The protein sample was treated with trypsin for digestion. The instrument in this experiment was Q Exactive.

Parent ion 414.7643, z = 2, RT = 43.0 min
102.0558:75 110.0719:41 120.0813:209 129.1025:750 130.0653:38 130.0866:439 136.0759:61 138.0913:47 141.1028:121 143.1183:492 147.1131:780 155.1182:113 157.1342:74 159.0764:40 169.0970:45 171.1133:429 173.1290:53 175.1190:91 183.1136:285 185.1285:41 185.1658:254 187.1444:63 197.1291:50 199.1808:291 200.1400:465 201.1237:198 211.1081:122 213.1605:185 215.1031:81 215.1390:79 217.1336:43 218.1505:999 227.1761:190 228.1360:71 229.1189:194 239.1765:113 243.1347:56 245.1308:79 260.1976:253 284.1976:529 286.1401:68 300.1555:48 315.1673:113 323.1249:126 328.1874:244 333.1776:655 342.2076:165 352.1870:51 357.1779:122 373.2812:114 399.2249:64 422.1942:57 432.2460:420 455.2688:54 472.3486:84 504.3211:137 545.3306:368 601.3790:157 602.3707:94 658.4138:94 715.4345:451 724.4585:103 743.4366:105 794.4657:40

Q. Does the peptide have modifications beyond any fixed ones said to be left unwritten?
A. No, none to report.

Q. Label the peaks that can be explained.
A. y1 (147.11); y2 (218.15); y3 (333.18); y4 (432.25); y5 (545.33); y6 (658.41); y7 (715.43); b2 (171.11); b3 (284.20); y1-H2O (129.10); y1-NH3 (130.09); y2-H2O (200.14); y2-NH3 (201.12); y3-H2O (315.17); a2 (143.12); int(LV-CO) (185.17); int(LL-CO) (199.18); int(LV) (213.16); int(VD) (215.10); int(LL) (227.18); int(VDA) (286.14); int(LVD) (328.19); int(LVDA) (399.22)

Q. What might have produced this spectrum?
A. LGLLVDAK [99%]

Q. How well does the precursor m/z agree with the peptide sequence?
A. Against the calculated m/z of 414.7631, the error is +2.9 ppm.